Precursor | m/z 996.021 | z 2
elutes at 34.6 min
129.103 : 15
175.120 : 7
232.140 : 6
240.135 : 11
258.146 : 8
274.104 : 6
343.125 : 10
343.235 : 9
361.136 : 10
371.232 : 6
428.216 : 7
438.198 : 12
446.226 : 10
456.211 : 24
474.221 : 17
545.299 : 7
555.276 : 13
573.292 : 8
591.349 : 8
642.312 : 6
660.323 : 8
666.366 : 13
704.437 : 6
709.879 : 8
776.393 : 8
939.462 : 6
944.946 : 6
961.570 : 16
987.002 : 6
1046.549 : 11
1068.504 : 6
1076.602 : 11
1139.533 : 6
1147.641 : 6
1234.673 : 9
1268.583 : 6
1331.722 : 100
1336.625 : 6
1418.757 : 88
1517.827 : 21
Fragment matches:
1331.722 y13
1418.757 y14
456.211 b5-H2O
1517.827 y15
474.221 b5
961.570 y9
555.276 b6-H2O
666.366 y13 2+
1076.602 y10
361.136 b4
343.125 b4-H2O
446.226 a5
1234.673 y12
591.349 y5
573.292 b6
709.879 y14 2+
660.323 b7
545.299 a6
175.120 y1
704.437 y6
1147.641 y11
274.104 b3
642.312 b7-H2O
Best hit: SEGSLVSPSADGSLLTTITR (99%)
PTMs: none | Elemental formula: C83H143N23O33 | Bonds covered: 12 of 19 | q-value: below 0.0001 | Protein match: Efflux transporter, RND family, MFP subunit (DVU_0060, Q72G03) | Residues: 191-210 | Taxon: Nitratidesulfovibrio vulgaris | Neutral mass: 1990.027 Da | Order taken from the database: S1-G3, G12-L14, T16-T19
Another precursor seems to contribute: LSGILAFSEKPLVSSDFKGDPHSSIVEAEYTTVQDGR, 4+, precursor 995.76. Ions: y2 232.140, b3 258.146, b4 371.232, y7 776.393, y8 939.462, y9 1068.504, y10 1139.533, y11 1268.583

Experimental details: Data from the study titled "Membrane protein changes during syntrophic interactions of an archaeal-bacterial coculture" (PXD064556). Species listed for the study: Nitratidesulfovibrio vulgaris str. Hildenborough and Methanococcus maripaludis S2. Sample details: material: whole cells; medium: CCMA medium, anaerobic, 37 °C; time: stationary phase. Enzyme used for proteolysis: trypsin. Instrument: Orbitrap Exploris 480; fragmentation: HCD.